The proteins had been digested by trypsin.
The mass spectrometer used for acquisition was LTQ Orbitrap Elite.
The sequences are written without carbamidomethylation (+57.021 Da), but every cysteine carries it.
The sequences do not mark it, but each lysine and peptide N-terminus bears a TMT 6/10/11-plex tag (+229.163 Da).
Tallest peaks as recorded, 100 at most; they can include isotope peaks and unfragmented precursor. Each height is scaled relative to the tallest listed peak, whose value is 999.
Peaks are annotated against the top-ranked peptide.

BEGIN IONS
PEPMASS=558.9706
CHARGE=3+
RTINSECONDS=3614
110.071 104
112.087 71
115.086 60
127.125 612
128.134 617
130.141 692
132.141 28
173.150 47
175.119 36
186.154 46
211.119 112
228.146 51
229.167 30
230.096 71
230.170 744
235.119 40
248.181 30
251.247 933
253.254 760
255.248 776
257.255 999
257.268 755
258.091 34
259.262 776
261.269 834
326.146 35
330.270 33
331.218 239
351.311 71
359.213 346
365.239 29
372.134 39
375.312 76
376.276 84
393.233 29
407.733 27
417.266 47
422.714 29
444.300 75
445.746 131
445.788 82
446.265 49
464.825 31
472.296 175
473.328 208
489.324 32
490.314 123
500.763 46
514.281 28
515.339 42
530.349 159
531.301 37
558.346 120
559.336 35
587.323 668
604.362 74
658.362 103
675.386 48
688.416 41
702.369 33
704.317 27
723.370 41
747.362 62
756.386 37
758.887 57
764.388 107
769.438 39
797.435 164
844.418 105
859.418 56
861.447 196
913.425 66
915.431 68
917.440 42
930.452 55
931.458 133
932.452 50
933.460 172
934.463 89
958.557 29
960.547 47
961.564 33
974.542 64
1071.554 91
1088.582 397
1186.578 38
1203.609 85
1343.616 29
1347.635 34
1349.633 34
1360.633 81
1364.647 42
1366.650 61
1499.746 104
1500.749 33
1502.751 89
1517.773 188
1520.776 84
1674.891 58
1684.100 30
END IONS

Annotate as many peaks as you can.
{"112.087": "Imm-R-NH3", "127.125": "reporter", "128.134": "reporter", "130.141": "reporter", "230.170": "tag ion", "331.218": "a1", "359.213": "b1", "372.134": "int(PCN)", "407.733": "b5^2+", "422.714": "y5-NH3^2+", "444.300": "a2", "472.296": "b2", "490.314": "y2", "500.763": "y6-NH3^2+", "587.323": "b3", "604.362": "y3", "658.362": "b4", "747.362": "y4-NH3", "764.388": "y4", "797.435": "b5-NH3", "844.418": "y5-NH3", "861.447": "y5", "1071.554": "b7", "1088.582": "y7", "1186.578": "y8-NH3", "1203.609": "y8", "1674.891": "precursor"}

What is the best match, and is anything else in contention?
EIN(+0.98)ARPCNKN (secure)

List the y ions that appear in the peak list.
y2, y3, y4, y5, y7 and y8.

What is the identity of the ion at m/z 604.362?
Peak m/z 604.362 -> y3: the last 3 residues (NKN), charge 1+.

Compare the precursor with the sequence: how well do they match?
Expected m/z 558.9714; deviation -1.5 ppm.